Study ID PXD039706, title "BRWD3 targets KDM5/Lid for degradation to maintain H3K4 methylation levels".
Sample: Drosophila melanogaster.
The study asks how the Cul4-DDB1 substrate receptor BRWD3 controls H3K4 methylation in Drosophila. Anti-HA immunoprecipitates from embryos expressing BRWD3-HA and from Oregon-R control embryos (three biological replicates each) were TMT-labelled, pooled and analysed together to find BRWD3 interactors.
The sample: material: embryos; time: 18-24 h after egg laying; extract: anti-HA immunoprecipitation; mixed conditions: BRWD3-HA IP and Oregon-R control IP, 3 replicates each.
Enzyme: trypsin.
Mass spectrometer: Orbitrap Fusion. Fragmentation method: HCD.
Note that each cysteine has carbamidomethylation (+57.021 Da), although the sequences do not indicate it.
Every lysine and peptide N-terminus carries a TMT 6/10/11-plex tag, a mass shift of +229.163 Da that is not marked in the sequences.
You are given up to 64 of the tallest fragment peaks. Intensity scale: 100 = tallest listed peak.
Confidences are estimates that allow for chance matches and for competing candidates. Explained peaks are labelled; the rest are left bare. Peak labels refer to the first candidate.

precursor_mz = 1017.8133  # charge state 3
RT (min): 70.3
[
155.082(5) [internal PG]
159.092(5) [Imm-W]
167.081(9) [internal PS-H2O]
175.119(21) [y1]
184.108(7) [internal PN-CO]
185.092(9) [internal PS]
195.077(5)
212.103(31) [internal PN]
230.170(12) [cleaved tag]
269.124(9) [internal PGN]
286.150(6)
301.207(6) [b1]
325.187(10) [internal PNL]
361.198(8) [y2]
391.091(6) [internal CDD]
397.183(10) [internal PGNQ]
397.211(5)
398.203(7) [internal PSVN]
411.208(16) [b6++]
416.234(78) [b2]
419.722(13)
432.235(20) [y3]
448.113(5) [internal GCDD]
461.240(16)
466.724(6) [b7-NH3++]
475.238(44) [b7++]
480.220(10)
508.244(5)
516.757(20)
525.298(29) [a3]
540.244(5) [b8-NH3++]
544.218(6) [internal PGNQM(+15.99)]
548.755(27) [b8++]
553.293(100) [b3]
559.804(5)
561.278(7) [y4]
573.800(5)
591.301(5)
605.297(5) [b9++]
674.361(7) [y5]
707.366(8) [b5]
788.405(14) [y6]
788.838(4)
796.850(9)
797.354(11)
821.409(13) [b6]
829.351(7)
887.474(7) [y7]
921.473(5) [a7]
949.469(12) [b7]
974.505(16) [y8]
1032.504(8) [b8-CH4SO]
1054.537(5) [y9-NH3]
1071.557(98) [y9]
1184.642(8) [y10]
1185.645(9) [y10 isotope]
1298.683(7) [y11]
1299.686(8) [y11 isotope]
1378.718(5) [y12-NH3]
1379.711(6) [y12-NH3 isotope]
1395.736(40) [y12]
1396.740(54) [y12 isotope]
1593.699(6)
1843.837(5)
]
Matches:
1. ADHPGNQM(+15.99)IGCDDPNLPSVNLEAWR (confidence 0.99)
Mods: oxidation on M8
Calculated mass: 3050.4177 Da
Error: +0.1 ppm
Cleavages seen: 20 of 24
Source protein: Chorion peroxidase (Pxt, Q9VEG6)
Position in protein: 784-808
Taxon: Drosophila melanogaster
Observed mass: 3050.418 Da
Residues whose order the peaks leave open: P4-G5, G10-D13